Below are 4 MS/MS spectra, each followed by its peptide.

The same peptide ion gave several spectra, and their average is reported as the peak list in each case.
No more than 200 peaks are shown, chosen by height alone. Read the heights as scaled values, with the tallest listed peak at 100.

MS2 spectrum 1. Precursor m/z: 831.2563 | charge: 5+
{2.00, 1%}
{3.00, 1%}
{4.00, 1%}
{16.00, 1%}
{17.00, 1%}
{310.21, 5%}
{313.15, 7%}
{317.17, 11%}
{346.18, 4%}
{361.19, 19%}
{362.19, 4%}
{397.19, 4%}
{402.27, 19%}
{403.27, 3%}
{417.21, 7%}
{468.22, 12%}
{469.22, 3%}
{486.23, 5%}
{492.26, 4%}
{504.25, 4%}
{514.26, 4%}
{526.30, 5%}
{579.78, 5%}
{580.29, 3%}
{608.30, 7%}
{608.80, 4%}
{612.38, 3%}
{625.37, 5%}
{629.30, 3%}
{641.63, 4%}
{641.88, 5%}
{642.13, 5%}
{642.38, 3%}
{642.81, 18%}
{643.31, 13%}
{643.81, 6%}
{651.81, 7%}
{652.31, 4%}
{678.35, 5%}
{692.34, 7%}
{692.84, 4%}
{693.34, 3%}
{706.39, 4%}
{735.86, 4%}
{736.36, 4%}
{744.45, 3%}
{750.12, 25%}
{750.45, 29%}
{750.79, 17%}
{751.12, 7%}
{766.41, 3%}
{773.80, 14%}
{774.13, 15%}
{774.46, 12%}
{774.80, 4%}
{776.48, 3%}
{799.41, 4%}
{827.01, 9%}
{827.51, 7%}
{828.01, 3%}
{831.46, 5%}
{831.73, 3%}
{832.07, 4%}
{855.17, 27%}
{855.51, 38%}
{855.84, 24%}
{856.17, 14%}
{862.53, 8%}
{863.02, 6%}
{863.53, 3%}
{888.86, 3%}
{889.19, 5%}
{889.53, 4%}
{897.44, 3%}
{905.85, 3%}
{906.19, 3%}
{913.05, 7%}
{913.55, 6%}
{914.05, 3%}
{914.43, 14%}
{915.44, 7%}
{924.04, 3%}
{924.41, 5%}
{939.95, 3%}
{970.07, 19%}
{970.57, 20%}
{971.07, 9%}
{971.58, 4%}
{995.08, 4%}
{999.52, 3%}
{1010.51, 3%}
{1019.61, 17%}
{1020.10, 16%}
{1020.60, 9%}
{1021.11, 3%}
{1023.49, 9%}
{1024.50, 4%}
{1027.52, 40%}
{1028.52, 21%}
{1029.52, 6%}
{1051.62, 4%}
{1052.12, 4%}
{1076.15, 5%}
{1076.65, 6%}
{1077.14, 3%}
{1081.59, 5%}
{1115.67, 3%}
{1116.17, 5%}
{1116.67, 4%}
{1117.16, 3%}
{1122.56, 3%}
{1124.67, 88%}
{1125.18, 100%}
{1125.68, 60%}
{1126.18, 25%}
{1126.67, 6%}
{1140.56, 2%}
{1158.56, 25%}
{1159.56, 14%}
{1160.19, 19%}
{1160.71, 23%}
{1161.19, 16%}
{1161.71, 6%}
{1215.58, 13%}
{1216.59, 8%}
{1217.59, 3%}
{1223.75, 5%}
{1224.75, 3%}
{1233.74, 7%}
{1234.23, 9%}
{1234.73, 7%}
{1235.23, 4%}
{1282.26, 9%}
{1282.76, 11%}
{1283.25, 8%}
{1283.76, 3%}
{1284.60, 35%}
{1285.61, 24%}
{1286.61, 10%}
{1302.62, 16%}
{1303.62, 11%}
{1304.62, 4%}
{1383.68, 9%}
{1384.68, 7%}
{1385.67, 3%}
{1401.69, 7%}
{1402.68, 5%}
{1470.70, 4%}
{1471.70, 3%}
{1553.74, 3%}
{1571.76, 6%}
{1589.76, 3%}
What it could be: {"NFVLSHTDLMGSVSTPFAPIVNTATSLKPVRQLLDAALK": 0.99}
Mods: none
Monoisotopic mass: 4151.2453 Da
Explained peaks: 402.27 y4, 1223.75 y11, 612.38 y11^2, 776.48 y14^2 +SLK, 827.01 y15^2 +T, 862.53 y16^2 +A, 913.05 y17^2 +T, 970.07 y18^2 +N, 1019.61 y19^2 +V, 1076.15 y20^2 +I, 1124.67 y21^2 +P, 750.12 y21^3, 1160.19 y22^2 +A, 773.80 y22^3, 855.17 y24^3 +PF, 888.86 y25^3 +T, 361.19 b3 +NFV, 799.41 b7, 914.43 b8 +D, 1027.52 b9 +L, 514.26 b9^2, 1158.56 b10 +M, 579.78 b10^2, 1215.58 b11 +G, 608.30 b11^2, 1302.62 b12 +S, 651.81 b12^2, 1401.69 b13 +V, 1589.76 b15 +ST, 1115.67 y21-H2O^2, 1140.56 b10-H2O, 1284.60 b12-H2O, 642.81 b12-H2O^2, 1383.68 b13-H2O, 692.34 b13-H2O^2, 1470.70 b14-H2O, 735.86 b14-H2O^2, 1571.76 b15-H2O, 999.52 a9, 310.21 PIV internal, 346.18 TPF internal, 417.21 TPFA internal, 526.30 PFAPI internal, 625.37 PFAPIV internal, 362.19 b3 iso1, 403.27 y4 iso1, 580.29 b10^2 iso1, 608.80 b11^2 iso1, 643.31 b12-H2O^2 iso1, 643.81 b12-H2O^2 iso2, 652.31 b12^2 iso1, 692.84 b13-H2O^2 iso1, 693.34 b13-H2O^2 iso2, 736.36 b14-H2O^2 iso1, 750.45 y21^3 iso1, 750.79 y21^3 iso2, 751.12 y21^3 iso3, 774.13 y22^3 iso1, 774.46 y22^3 iso2, 774.80 y22^3 iso3, 827.51 y15^2 iso1, 828.01 y15^2 iso2, 855.51 y24^3 iso1, 855.84 y24^3 iso2, 856.17 y24^3 iso3, 863.02 y16^2 iso1, 863.53 y16^2 iso2, 889.19 y25^3 iso1, 889.53 y25^3 iso2, 913.55 y17^2 iso1, 914.05 y17^2 iso2, 915.44 b8 iso1, 970.57 y18^2 iso1, 971.07 y18^2 iso2, 971.58 y18^2 iso3, 1020.10 y19^2 iso1, 1020.60 y19^2 iso2, 1021.11 y19^2 iso3, 1028.52 b9 iso1, 1029.52 b9 iso2, 1076.65 y20^2 iso1, 1077.14 y20^2 iso2, 1116.17 y21-H2O^2 iso1, 1116.67 y21-H2O^2 iso2, 1117.16 y21-H2O^2 iso3, 1125.18 y21^2 iso1, 1125.68 y21^2 iso2, 1126.18 y21^2 iso3, 1159.56 b10 iso1, 1216.59 b11 iso1, 1217.59 b11 iso2, 1224.75 y11 iso1, 1285.61 b12-H2O iso1, 1286.61 b12-H2O iso2, 1303.62 b12 iso1, 1304.62 b12 iso2, 1384.68 b13-H2O iso1, 1385.67 b13-H2O iso2, 1402.68 b13 iso1, 1471.70 b14-H2O iso1

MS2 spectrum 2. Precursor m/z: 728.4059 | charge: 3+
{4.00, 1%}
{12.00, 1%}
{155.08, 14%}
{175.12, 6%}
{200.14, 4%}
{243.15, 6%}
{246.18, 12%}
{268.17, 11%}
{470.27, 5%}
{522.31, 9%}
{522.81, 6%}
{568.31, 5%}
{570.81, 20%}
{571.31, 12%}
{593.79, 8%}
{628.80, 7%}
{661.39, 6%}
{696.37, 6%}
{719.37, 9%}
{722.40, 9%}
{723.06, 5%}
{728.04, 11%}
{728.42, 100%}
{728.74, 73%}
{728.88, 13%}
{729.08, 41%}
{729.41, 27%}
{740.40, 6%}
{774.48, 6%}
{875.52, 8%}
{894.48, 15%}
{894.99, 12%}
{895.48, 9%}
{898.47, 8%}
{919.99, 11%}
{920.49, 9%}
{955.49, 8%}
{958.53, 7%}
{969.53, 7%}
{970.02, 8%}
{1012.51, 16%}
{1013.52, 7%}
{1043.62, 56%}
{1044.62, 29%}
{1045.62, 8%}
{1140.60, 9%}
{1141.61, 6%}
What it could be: {"PGLKGDTAGTGGKPATLSTGAVVK": 0.99}
Mods: none
Monoisotopic mass: 2182.1957 Da
Explained peaks: 246.18 y2 +VK, 661.39 y7, 774.48 y8 +L, 875.52 y9 +T, 1043.62 y11 +PA, 522.31 y11^2, 894.48 y20^2, 958.53 y21^2 +K, 155.08 b2 +PG, 268.17 b3 +L, 568.31 b6 +KGD, 740.40 b8 +TA, 898.47 b10 +GT, 955.49 b11 +G, 1012.51 b12 +G, 1140.60 b13 +K, 570.81 b13^2, 919.99 b21^2, 969.53 b22^2 +V, 696.37 b16-H2O^2, 728.42 precursor^3, 243.15 GGK internal, 470.27 PATLS internal, 571.31 PATLST internal, 522.81 y11^2 iso1, 728.74 precursor^3 iso1, 729.08 precursor^3 iso2, 729.41 precursor^3 iso3, 894.99 y20^2 iso1, 895.48 y20^2 iso2, 920.49 b21^2 iso1, 970.02 b22^2 iso1, 1013.52 b12 iso1, 1044.62 y11 iso1, 1045.62 y11 iso2, 1141.61 b13 iso1

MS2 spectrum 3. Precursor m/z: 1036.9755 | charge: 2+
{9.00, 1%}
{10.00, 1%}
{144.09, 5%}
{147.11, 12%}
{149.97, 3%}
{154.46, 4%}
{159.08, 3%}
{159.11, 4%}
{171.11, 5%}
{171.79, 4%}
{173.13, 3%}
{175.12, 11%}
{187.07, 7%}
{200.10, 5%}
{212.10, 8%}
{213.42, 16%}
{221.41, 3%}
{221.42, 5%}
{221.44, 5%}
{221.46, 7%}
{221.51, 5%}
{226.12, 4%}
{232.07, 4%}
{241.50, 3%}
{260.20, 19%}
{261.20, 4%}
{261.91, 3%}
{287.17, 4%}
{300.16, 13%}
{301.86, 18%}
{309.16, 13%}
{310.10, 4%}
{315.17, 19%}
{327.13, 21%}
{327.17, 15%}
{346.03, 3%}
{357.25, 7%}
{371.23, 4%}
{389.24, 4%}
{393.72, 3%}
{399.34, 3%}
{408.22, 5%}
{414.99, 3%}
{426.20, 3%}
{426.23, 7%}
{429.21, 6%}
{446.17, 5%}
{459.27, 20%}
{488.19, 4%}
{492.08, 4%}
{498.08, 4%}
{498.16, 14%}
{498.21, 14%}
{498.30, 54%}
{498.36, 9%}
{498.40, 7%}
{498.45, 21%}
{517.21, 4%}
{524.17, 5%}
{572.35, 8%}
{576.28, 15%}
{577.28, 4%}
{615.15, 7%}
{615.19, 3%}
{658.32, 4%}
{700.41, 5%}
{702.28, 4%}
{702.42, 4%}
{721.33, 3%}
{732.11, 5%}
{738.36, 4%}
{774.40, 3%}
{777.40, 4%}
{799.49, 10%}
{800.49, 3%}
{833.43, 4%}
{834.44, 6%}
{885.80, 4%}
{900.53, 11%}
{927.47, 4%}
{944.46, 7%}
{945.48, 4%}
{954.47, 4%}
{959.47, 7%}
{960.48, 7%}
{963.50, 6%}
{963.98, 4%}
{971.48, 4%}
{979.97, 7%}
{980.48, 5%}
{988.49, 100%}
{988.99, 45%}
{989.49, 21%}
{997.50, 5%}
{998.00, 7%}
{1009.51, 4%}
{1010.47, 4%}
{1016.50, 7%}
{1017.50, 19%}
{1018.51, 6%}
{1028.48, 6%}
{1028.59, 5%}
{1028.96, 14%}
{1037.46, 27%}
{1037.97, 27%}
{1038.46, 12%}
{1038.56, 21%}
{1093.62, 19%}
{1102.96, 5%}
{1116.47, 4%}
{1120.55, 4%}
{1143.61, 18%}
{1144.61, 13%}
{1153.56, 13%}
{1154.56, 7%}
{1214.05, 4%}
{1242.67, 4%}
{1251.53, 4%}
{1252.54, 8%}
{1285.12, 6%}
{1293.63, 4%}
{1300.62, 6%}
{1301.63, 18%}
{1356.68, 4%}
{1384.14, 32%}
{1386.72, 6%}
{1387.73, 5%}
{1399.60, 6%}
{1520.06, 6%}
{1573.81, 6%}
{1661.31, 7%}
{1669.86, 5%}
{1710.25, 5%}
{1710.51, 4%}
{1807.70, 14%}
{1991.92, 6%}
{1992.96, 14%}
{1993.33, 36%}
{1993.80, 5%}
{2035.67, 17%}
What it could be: {"NSLNFVFH[Phospho]GGSGSTAQEIK": 0.90}
Mods: phosphorylation on H8
Monoisotopic mass: 2071.9364 Da
Explained peaks: 147.11 y1 +K, 260.20 y2 +I, 389.24 y3 +E, 833.43 y8, 1251.53 y12, 315.17 b3 +NSL, 429.21 b4 +N, 576.28 b5 +F, 371.23 y3-H2O, 959.47 y10-H2O, 1016.50 y11-H2O, 658.32 b6-NH3, 287.17 a3, 261.20 y2 iso1, 577.28 b5 iso1, 960.48 y10-H2O iso1

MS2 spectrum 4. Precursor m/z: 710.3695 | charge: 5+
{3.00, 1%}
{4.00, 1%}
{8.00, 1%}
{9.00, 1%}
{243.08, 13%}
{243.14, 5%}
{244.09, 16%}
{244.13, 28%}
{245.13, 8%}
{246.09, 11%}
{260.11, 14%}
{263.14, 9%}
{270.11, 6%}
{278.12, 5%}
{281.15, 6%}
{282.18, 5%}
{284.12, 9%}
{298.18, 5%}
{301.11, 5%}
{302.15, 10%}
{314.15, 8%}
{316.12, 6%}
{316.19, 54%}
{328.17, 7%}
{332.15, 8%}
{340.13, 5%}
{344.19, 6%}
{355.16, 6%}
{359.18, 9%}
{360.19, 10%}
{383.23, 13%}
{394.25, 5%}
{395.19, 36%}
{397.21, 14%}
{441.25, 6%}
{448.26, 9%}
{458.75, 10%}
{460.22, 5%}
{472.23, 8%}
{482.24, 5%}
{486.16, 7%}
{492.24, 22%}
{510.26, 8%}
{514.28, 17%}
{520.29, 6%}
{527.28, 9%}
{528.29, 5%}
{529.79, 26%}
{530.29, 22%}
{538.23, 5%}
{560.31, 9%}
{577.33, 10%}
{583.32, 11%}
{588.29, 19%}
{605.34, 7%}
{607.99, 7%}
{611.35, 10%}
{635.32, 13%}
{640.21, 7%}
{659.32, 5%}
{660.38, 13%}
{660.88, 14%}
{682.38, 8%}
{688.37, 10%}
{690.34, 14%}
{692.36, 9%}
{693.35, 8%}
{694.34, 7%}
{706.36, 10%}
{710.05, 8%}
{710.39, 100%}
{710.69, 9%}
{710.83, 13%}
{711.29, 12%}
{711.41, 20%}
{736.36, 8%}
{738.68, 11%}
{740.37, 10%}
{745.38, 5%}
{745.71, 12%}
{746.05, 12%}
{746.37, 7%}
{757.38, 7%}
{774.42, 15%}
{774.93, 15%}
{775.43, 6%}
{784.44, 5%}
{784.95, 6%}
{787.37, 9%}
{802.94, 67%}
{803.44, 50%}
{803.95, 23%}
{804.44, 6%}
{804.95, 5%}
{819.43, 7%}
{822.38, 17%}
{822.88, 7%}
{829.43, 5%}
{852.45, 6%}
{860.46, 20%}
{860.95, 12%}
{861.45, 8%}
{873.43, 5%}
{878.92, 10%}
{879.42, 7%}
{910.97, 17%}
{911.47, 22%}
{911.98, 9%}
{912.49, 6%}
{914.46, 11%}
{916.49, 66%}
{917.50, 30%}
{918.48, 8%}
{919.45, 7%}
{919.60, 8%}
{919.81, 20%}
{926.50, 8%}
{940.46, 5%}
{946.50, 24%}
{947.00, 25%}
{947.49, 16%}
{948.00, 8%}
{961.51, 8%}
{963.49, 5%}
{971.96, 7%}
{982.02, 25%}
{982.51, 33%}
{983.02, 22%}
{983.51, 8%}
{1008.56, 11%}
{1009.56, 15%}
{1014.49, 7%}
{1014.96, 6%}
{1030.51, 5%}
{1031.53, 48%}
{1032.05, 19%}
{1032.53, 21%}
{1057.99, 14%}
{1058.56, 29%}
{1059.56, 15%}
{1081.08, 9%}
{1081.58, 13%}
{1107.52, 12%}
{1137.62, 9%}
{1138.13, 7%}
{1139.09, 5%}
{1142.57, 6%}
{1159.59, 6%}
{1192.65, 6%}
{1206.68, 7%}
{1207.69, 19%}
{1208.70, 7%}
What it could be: {"NMITGAAQMDGAILVVAATDGPMPQTREHILLGR": 0.90}
Mods: none
Monoisotopic mass: 3546.8109 Da
Explained peaks: 660.38 y11^2, 774.42 y13^2 +PM, 802.94 y14^2 +G, 860.46 y15^2 +D, 910.97 y16^2 +T, 946.50 y17^2 +A, 982.02 y18^2 +A, 1031.53 y19^2 +V, 1081.08 y20^2 +V, 1137.62 y21^2 +L, 246.09 b2 +NM, 359.18 b3 +I, 460.22 b4 +T, 588.29 b6 +GA, 659.32 b7 +A, 787.37 b8 +Q, 244.09 DGA internal, 244.13 AAT internal, 270.11 DGP internal, 328.17 GAAQ internal, 245.13 AAT internal iso1, 660.88 y11^2 iso1, 774.93 y13^2 iso1, 775.43 y13^2 iso2, 803.44 y14^2 iso1, 803.95 y14^2 iso2, 804.44 y14^2 iso3, 860.95 y15^2 iso1, 861.45 y15^2 iso2, 911.47 y16^2 iso1, 911.98 y16^2 iso2, 912.49 y16^2 iso3, 947.00 y17^2 iso1, 947.49 y17^2 iso2, 948.00 y17^2 iso3, 982.51 y18^2 iso1, 983.02 y18^2 iso2, 983.51 y18^2 iso3, 1081.58 y20^2 iso1, 1138.13 y21^2 iso1

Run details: Sampled organism(s): Escherichia coli. Note that fragmentation was by HCD.